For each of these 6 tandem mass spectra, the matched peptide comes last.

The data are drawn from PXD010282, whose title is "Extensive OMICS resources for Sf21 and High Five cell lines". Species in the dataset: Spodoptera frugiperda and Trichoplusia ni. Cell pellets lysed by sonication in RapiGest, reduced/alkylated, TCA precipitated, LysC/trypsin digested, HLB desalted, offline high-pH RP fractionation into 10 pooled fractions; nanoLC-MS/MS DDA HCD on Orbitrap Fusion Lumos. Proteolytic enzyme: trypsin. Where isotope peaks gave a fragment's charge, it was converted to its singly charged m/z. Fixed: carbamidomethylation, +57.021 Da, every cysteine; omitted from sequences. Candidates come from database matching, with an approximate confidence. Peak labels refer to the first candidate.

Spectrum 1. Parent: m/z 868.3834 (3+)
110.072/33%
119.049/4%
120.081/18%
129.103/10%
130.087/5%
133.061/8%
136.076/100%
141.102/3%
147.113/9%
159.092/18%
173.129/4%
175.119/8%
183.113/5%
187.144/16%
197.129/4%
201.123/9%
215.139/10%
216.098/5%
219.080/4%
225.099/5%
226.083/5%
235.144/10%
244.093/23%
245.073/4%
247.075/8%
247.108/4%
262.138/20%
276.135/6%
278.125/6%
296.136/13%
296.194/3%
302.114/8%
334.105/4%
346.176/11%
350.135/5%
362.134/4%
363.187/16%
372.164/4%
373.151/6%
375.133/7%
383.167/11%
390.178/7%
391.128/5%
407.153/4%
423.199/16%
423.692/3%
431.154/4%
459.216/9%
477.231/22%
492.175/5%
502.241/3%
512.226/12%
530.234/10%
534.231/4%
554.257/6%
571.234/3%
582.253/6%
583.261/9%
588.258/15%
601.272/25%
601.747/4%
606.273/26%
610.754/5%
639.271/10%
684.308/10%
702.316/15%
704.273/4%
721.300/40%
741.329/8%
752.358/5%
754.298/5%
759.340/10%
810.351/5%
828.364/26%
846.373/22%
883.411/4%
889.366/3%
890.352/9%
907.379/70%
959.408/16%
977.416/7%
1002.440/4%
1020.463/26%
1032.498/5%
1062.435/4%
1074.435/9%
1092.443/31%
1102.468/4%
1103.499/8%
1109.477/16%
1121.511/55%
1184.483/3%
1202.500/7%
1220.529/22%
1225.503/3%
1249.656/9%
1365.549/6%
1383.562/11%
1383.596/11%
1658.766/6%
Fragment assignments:
147.113 y1
262.138 y2
363.187 y3
477.231 y4
606.273 y5
721.300 y6
907.379 y7
1020.463 y8
1121.511 y9
296.136 b3
383.167 b4
530.234 b5
601.272 b6
702.316 b7
759.340 b8
846.373 b9
423.692 b9²⁺
977.416 b10
1092.443 b11
610.754 b12²⁺
1383.562 b13
129.103 y1-H2O
130.087 y1-NH3
459.216 y4-H2O
588.258 y5-H2O
704.273 y6-NH3
889.366 y7-H2O
890.352 y7-NH3
1103.499 y9-H2O
1102.468 y19-NH3²⁺
278.125 b3-H2O
512.226 b5-H2O
583.261 b6-H2O
684.308 b7-H2O
741.329 b8-H2O
828.364 b9-H2O
959.408 b10-H2O
1074.435 b11-H2O
1202.500 b12-H2O
601.747 b12-H2O²⁺
1365.549 b13-H2O
502.241 a5
173.129 VT-CO internal
183.113 VT-H2O internal
187.144 TL-CO internal
197.129 TL-H2O internal
201.123 VT internal
215.139 TL internal
216.098 NT internal
219.080 SM internal
225.099 HS internal
244.093 DQ internal
247.075 MD internal
302.114 WD internal
334.105 SMD internal
372.164 HSF internal
375.133 MDQ internal
391.128 GSMD internal
407.153 DQY internal
431.154 WDE internal
110.072 imm(H)
120.081 imm(F)
136.076 imm(Y)
159.092 imm(W)
Leading candidate: SAHSFATGSMDQYVTLWDENTDK
Estimated confidence: very high, 99%
Also possible: none
Explained intensity: 80%
Cleavages seen: 20 of 22

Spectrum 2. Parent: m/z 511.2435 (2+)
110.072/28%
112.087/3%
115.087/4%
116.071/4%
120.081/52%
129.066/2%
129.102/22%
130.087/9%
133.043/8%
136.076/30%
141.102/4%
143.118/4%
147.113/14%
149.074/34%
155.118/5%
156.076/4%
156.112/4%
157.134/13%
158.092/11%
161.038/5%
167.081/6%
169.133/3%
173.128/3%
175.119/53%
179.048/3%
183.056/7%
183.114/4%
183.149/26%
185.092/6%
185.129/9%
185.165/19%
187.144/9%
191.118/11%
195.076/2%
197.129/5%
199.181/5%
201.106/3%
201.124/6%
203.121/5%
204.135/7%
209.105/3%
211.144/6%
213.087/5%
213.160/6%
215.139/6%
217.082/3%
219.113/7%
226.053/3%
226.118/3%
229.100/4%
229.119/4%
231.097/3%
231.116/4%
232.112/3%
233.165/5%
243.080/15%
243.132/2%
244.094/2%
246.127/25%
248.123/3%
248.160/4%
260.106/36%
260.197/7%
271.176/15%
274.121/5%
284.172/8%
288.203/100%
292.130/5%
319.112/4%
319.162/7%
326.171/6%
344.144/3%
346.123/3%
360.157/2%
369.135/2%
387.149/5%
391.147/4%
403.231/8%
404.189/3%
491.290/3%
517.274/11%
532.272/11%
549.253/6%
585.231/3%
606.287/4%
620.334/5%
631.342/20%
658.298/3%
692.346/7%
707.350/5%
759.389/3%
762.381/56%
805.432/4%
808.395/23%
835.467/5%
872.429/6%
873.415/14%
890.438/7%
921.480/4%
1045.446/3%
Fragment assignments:
175.119 y1
288.203 y2
403.231 y3
532.272 y4
631.342 y5
762.381 y6
890.438 y7
260.106 b2
391.147 b3
158.092 y1-NH3
271.176 y2-NH3
872.429 y7-H2O
873.415 y7-NH3
243.080 b2-NH3
232.112 a2
344.144 VED internal
360.157 MVE internal
112.087 imm(R-NH3)
Leading candidate: MQMVEDLR
Estimated confidence: very high, 99%
Also possible: none
Explained intensity: 37%
Cleavages seen: 7 of 7

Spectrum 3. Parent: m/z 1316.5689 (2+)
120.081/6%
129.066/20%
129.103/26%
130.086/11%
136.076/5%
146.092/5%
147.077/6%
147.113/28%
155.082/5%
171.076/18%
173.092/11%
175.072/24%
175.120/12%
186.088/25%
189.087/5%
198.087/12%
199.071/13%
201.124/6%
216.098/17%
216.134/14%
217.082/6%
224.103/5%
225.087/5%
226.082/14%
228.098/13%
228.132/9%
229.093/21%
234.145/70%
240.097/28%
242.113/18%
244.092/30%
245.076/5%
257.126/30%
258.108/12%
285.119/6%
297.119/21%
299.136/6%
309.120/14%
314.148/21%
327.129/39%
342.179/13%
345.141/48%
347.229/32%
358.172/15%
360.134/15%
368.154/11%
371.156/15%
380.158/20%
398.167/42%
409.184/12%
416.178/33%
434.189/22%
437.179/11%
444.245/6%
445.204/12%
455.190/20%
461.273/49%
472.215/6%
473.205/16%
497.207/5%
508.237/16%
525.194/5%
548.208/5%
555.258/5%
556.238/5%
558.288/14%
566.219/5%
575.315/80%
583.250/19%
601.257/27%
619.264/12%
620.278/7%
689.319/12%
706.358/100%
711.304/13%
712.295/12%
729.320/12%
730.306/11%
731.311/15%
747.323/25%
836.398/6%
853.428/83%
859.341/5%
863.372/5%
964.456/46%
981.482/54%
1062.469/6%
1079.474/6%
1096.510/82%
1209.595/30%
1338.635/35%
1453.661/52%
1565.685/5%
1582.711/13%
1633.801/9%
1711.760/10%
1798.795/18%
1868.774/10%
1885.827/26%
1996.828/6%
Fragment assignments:
147.113 y1
234.145 y2
347.229 y3
461.273 y4
575.315 y5
706.358 y6
853.428 y7
981.482 y8
1096.510 y9
1209.595 y10
1338.635 y11
1453.661 y12
1582.711 y13
1711.760 y14
1798.795 y15
1885.827 y16
175.072 b2
434.189 b5
619.264 b7
747.323 b8
129.103 y1-H2O
130.086 y1-NH3
216.134 y2-H2O
444.245 y4-NH3
558.288 y5-NH3
836.398 y7-NH3
964.456 y8-NH3
1079.474 y9-NH3
1565.685 y13-NH3
1868.774 y16-NH3
1996.828 y17-NH3
1062.469 y18-H2O²⁺
244.092 b3-H2O
345.141 b4-H2O
416.178 b5-H2O
473.205 b6-H2O
601.257 b7-H2O
729.320 b8-H2O
730.306 b8-NH3
147.077 a2
129.066 AG internal
155.082 TA-H2O internal
171.076 ST-H2O internal
173.092 TA internal
186.088 GQ internal
189.087 ST internal
198.087 QS-H2O internal
199.071 SE-H2O internal
201.124 LS internal
216.098 QS internal
217.082 SE internal
228.132 NL internal
229.093 NN internal
245.076 ED internal
257.126 QQ internal
314.148 GQQ internal
342.179 NNL internal
358.172 TAGQ internal
360.134 MNN internal
120.081 imm(F)
Leading candidate: SSSTAGQQSSEEDELDQFMNNLSK
Estimated confidence: very high, 99%
Also possible: none
Explained intensity: 75%
Cleavages seen: 19 of 23
Protein: SFRICE_020618 (SFRICE_020618, A0A2H1WGY8)

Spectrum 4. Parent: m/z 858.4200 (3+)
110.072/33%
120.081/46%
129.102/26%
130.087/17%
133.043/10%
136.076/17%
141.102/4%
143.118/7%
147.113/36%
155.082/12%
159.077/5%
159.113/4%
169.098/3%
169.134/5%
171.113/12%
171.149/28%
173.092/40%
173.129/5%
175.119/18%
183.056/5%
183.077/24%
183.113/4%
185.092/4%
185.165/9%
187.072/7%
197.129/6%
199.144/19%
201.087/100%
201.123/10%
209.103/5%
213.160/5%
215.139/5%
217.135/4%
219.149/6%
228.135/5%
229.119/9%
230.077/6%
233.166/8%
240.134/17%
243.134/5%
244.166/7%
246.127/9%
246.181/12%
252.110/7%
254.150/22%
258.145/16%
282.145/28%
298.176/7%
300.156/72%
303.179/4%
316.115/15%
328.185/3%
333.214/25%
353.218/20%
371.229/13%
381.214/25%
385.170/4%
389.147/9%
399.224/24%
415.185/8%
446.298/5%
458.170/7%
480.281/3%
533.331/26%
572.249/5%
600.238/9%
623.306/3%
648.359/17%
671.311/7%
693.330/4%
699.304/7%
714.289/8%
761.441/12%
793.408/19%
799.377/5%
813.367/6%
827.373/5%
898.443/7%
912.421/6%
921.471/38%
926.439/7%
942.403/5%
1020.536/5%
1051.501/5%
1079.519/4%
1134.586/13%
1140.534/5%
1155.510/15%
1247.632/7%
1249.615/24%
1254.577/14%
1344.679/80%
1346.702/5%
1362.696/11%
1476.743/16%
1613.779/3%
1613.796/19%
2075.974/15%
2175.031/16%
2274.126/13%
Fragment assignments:
147.113 y1
246.181 y2
333.214 y3
446.298 y4
533.331 y5
648.359 y6
761.441 y7
921.471 y8
1020.536 y9
1134.586 y10
1249.615 y11
1362.696 y12
1476.743 y13
1613.796 y14
2075.974 y18
2175.031 y19
2274.126 y20
201.087 b2
300.156 b3
399.224 b4
129.102 y1-H2O
130.087 y1-NH3
215.139 y4-NH3²⁺
1344.679 y12-H2O
898.443 y16-H2O²⁺
183.077 b2-H2O
282.145 b3-H2O
381.214 b4-H2O
480.281 b5-H2O
1079.519 b10-H2O
173.092 a2
371.229 a4
143.118 AV-CO internal
171.113 AV internal
171.149 VV-CO internal
173.129 SL-CO internal
183.113 SL-H2O internal
199.144 VV internal
201.123 SL internal
209.103 AH internal
228.135 NI internal
229.119 ID internal
230.077 DN internal
252.110 HN internal
316.115 DEA internal
389.147 CID internal
110.072 imm(H)
120.081 imm(F)
133.043 imm(C(cam))
Leading candidate: EAVVVFDEAHNIDNVCIDSLSVK
Estimated confidence: very high, 99%
Also possible: none
Explained intensity: 71%
Cleavages seen: 18 of 22
Protein: General transcription and DNA repair factor IIH helicase subunit XPD (LOC118274303, A0A2H1VL16)

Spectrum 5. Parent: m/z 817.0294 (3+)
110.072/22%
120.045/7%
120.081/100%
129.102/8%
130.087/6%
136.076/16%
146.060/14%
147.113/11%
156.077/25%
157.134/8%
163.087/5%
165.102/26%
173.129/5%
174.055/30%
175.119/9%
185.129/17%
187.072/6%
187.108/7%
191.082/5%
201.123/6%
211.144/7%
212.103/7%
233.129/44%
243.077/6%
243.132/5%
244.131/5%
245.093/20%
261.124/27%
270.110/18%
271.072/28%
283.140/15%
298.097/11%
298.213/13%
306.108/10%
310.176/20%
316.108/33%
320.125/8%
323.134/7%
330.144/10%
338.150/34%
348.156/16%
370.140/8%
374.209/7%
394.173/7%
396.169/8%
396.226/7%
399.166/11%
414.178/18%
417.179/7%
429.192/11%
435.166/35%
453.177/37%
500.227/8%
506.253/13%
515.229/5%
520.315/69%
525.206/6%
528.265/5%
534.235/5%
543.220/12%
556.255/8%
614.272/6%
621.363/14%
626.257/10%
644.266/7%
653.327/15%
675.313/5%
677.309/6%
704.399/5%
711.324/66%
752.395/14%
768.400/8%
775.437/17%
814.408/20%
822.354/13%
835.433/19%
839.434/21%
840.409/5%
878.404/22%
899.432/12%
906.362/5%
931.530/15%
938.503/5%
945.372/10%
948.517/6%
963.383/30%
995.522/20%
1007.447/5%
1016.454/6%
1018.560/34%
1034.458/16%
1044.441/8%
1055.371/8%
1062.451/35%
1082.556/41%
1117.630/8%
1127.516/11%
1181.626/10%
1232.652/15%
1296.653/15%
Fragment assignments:
175.119 y1
506.253 y4
653.327 y5
752.395 y6
899.432 y7
187.072 b2
1055.371 b10
835.433 y7-CH4SO
948.517 y8-CH4SO
110.072 imm(H)
120.081 imm(F)
Leading candidate: GEGEPHM[Oxidation]DGEPGDLIM[Oxidation]VFTTER
Estimated confidence: high, 90%
Also possible: none
Explained intensity: 14%
Cleavages seen: 7 of 21

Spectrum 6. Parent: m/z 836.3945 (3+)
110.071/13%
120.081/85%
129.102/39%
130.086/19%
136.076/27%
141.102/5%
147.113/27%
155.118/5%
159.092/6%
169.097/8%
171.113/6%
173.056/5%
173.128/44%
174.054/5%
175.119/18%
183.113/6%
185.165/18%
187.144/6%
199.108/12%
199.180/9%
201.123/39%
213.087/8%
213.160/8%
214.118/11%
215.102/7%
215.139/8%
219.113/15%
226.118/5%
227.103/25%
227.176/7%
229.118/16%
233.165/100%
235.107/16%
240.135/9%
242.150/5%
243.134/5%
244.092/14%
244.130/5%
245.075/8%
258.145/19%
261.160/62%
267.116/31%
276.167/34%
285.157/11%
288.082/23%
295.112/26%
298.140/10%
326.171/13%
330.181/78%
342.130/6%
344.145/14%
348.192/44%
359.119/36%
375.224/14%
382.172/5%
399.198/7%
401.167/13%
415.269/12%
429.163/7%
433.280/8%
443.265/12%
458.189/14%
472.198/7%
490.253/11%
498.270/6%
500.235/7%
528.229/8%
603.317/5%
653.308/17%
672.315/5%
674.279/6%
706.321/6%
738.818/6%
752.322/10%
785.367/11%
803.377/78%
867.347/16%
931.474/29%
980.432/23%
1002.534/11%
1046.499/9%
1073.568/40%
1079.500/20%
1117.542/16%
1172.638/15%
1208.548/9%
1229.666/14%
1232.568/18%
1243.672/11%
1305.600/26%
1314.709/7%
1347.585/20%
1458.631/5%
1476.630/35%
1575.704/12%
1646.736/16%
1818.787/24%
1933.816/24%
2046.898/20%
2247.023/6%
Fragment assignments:
147.113 y1
375.224 y3
490.253 y4
706.321 y6
803.377 y7
931.474 y8
1046.499 y9
1117.542 y10
1232.568 y11
1347.585 y12
1476.630 y13
738.818 y13²⁺
1575.704 y14
1646.736 y15
1818.787 y17
1933.816 y18
2046.898 y19
2247.023 y21
261.160 b2
348.192 b3
129.102 y1-H2O
130.086 y1-NH3
258.145 y2-H2O
785.367 y7-H2O
1458.631 y13-H2O
330.181 b3-H2O
443.265 b4-H2O
233.165 a2
171.113 AV internal
173.056 DG internal
173.128 SI-CO internal
183.113 SI-H2O internal
199.180 II-CO internal
201.123 SI internal
215.102 DV internal
227.176 II internal
229.118 ID internal
235.107 FS internal
244.092 GDA internal
244.130 DK internal
245.075 ED internal
288.082 DGD internal
344.145 VED internal
359.119 DGDA internal
401.167 IDGD internal
429.163 PSED internal
528.229 PSEDV internal
120.081 imm(F)
Leading candidate: IFSIIDGDAVEDDADKPSEDVEK
Estimated confidence: very high, 99%
Also possible: none
Explained intensity: 63%
Cleavages seen: 18 of 22